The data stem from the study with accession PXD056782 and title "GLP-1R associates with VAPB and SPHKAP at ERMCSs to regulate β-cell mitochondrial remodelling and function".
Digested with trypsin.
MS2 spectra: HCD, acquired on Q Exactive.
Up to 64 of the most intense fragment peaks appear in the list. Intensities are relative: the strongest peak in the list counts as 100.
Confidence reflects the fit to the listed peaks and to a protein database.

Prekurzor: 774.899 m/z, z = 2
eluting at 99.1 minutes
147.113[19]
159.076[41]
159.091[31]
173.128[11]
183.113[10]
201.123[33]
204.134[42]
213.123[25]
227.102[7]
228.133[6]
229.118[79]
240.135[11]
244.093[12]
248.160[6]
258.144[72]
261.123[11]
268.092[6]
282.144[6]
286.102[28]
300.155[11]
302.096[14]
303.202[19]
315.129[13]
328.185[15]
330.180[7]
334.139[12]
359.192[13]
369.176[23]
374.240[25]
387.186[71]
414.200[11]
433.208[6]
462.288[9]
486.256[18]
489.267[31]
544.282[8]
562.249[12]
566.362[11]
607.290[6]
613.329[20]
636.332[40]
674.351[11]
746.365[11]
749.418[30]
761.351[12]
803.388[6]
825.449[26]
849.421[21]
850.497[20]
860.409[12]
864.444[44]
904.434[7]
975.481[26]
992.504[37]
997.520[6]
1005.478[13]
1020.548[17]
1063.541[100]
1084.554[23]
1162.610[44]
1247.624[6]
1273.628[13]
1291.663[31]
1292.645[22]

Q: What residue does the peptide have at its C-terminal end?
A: Lysine, symbol K.

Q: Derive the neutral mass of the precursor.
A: 1547.783 Da, the result of (m/z minus 1.00728) times 2.

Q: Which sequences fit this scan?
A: SAVEVAQDIFDAVGK
Confidence: confident, 99%

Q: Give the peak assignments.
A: y1 147.11; y2 204.13; y3 303.20; y4 374.24; y5 489.27; y6 636.33; y7 749.42; y8 864.44; y9 992.50; y10 1063.54; y11 1162.61; b2 159.08; b3 258.14; b4 387.19; b5 486.26; y9-NH3 975.48; b3-H2O 240.14; b4-H2O 369.18; a4 359.19; int VE-CO 201.12; int AVG 228.13; int VE 229.12; int QD 244.09; int AVE-H2O 282.14; int AVE 300.16; int AQD 315.13; int VEV 328.19; int FDA 334.14; int VAQD 414.20; int FDAV 433.21
Likely interfering peptide: DSTYSM[+15.9949]SSTLTLTK (2+, m/z 775.87): y2 248.16; y4 462.29; y9 997.52; y10 1084.55; y11 1247.62